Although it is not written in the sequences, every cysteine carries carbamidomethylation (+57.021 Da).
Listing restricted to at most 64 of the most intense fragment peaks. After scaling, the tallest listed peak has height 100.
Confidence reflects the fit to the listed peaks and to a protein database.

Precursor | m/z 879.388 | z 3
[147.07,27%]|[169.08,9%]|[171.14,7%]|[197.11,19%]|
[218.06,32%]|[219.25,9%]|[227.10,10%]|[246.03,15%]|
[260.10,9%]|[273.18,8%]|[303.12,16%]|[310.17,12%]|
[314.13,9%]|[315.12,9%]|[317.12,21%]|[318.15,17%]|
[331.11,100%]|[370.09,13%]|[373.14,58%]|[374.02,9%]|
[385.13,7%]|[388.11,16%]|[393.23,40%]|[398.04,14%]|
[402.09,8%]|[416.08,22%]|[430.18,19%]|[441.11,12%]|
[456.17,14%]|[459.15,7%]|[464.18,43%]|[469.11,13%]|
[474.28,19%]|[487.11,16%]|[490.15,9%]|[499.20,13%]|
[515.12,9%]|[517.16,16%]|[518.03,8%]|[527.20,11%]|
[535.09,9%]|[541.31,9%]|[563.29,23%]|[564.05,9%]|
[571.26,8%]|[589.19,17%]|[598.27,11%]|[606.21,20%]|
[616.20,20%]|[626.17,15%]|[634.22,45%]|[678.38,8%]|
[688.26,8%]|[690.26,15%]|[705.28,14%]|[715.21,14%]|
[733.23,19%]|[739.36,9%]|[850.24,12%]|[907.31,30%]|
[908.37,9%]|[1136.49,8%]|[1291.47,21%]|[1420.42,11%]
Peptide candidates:
1) CGLVPVLAENYEN(-nh3)EGTGCTDTPEK 60%
2) CGLVPVLAEN(-nh3)YENEGTGCTDTPEK 10%
Same sequence; the site is what is uncertain.
Precursor neutral mass: 2635.142 Da
Ion assignments for the leading candidate:
[147.07,27%] y1|[169.08,9%] ?|[171.14,7%] ?|[197.11,19%] ?|
[218.06,32%] b2|[219.25,9%] ?|[227.10,10%] ?|[246.03,15%] ?|
[260.10,9%] ?|[273.18,8%] ?|[303.12,16%] a3|[310.17,12%] ?|
[314.13,9%] ?|[315.12,9%] ?|[317.12,21%] ?|[318.15,17%] ?|
[331.11,100%] b3|[370.09,13%] ?|[373.14,58%] y3|[374.02,9%] y3+i|
[385.13,7%] ?|[388.11,16%] ?|[393.23,40%] ?|[398.04,14%] ?|
[402.09,8%] a4|[416.08,22%] ?|[430.18,19%] b4|[441.11,12%] ?|
[456.17,14%] y4-H2O|[459.15,7%] ?|[464.18,43%] ?|[469.11,13%] ?|
[474.28,19%] y4|[487.11,16%] ?|[490.15,9%] ?|[499.20,13%] a5|
[515.12,9%] ?|[517.16,16%] ?|[518.03,8%] ?|[527.20,11%] b5|
[535.09,9%] ?|[541.31,9%] ?|[563.29,23%] ?|[564.05,9%] ?|
[571.26,8%] y5-H2O|[589.19,17%] y5|[598.27,11%] ?|[606.21,20%] ?|
[616.20,20%] ?|[626.17,15%] b6|[634.22,45%] ?|[678.38,8%] ?|
[688.26,8%] ?|[690.26,15%] y6|[705.28,14%] ?|[715.21,14%] ?|
[733.23,19%] ?|[739.36,9%] b7|[850.24,12%] y7|[907.31,30%] y8|
[908.37,9%] y8+i|[1136.49,8%] ?|[1291.47,21%] y12|[1420.42,11%] y13

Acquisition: Enzyme: trypsin. The fragmentation method was HCD. Fragment masses are of low resolution, good to about 0.5 m/z.